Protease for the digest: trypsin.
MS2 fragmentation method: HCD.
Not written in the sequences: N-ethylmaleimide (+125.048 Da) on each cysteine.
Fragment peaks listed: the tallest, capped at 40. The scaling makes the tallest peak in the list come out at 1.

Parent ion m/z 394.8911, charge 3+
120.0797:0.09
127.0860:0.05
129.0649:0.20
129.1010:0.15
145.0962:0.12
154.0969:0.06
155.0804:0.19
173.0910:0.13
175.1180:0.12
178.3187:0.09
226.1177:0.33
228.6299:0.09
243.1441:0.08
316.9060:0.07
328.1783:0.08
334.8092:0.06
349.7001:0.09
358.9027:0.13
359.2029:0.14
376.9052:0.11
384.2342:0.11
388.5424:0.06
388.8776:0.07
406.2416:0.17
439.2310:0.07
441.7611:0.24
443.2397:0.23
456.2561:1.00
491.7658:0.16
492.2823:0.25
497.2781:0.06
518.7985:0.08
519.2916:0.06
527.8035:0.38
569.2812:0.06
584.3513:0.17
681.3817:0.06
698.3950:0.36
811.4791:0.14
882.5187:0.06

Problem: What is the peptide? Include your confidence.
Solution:
1. GAATALNKPPSR - 0.99

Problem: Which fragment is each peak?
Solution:
* 129.0649 = b2
* 145.0962 = int(AT-CO)
* 155.0804 = int(AT-H2O)
* 173.0910 = int(AT)
* 175.1180 = y1
* 228.6299 = y4^2
* 243.1441 = int(NK)
* 349.7001 = y6^2
* 359.2029 = y3
* 406.2416 = y7^2
* 439.2310 = y4-NH3
* 441.7611 = y8^2
* 456.2561 = y4
* 492.2823 = y9^2
* 518.7985 = y10-H2O^2
* 519.2916 = y10-NH3^2
* 527.8035 = y10^2
* 584.3513 = y5
* 698.3950 = y6
* 811.4791 = y7
* 882.5187 = y8

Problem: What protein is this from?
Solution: Multifunctional beta-oxidation protein (Rt10032_c25g6750, A0A511KQV6, Rhodotorula toruloides), residues 1624 to 1635 (other genes whose proteins hold it: 3).